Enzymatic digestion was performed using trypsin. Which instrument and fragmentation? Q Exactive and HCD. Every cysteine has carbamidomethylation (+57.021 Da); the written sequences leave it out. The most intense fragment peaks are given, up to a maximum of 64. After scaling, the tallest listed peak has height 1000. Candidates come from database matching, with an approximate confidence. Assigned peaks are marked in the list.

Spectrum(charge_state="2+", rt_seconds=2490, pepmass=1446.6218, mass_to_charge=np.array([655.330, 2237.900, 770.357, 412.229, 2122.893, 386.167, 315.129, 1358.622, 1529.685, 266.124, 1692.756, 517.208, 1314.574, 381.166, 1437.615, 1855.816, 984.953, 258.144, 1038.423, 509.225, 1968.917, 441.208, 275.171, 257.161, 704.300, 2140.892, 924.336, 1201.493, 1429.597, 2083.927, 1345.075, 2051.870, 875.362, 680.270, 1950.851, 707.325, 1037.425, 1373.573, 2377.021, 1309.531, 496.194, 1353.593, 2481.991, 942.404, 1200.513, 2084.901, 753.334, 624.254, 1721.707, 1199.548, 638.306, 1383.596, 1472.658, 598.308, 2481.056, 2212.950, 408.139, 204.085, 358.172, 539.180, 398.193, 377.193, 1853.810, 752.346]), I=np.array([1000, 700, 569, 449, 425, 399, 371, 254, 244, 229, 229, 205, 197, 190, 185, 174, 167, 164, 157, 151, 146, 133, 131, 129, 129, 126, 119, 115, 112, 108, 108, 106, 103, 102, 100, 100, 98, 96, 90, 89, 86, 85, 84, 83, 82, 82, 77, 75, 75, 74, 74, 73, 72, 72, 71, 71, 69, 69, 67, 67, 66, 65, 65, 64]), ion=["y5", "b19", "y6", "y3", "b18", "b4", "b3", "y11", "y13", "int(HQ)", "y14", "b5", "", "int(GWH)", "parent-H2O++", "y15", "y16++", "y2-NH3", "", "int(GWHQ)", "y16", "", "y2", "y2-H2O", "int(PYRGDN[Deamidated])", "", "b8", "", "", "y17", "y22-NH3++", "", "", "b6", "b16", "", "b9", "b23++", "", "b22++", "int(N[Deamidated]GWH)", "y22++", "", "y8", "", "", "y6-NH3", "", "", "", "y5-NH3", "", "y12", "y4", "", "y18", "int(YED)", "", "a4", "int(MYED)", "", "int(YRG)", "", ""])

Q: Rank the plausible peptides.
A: ADQAMYEDLYYGNPYRGDN[Deamidated]GWHQK (high, 99%)

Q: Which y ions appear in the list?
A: y2, y3, y4, y5, y6, y8, y11, y12, y13, y14, y15, y16, y17, y18 and y22.